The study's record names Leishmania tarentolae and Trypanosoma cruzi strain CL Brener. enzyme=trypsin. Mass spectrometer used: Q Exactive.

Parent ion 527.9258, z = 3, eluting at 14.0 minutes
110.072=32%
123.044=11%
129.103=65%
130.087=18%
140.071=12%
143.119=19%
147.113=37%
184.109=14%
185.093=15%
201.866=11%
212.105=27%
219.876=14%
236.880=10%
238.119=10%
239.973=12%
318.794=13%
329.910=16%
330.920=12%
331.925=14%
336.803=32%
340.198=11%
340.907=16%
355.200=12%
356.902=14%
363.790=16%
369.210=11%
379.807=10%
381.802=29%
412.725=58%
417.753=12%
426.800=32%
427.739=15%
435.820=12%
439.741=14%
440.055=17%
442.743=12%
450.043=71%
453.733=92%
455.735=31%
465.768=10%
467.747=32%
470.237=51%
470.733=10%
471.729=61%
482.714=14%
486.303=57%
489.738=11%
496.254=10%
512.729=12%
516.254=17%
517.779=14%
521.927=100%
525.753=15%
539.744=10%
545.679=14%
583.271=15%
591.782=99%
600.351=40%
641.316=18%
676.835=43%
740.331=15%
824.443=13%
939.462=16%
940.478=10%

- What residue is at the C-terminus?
  K, lysine.

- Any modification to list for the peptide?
  Reportable modification: yes; deamidation on N7.

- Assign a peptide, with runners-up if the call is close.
  QTAVNEN[+0.9840]SHNPNKK - secure

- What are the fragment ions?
  521.927 [precursor-H2O³⁺], 591.782 [y10²⁺], 129.103 [y1-H2O], 412.725 [y7²⁺], 486.303 [y4], 470.237 [y8²⁺], 676.835 [y12²⁺], 600.351 [y5], 147.113 [y1], 110.072 [imm H], 212.105 [b2-H2O], 641.316 [y11²⁺], 130.087 [y1-NH3], 939.462 [y8], 740.331 [b7-H2O], 583.271 [y10-NH3²⁺], 525.753 [y9-H2O²⁺], 482.714 [b9-H2O²⁺], 824.443 [y7], 340.198 [int(PNK)], 369.210 [y6²⁺], 496.254 [b5-H2O]

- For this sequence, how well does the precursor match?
  Computed m/z 527.9254, giving +0.8 ppm error.

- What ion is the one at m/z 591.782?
  The peak at m/z 591.782 belongs to y10²⁺, i.e. the last 10 residues (NENSHNPNKK), charge 2+.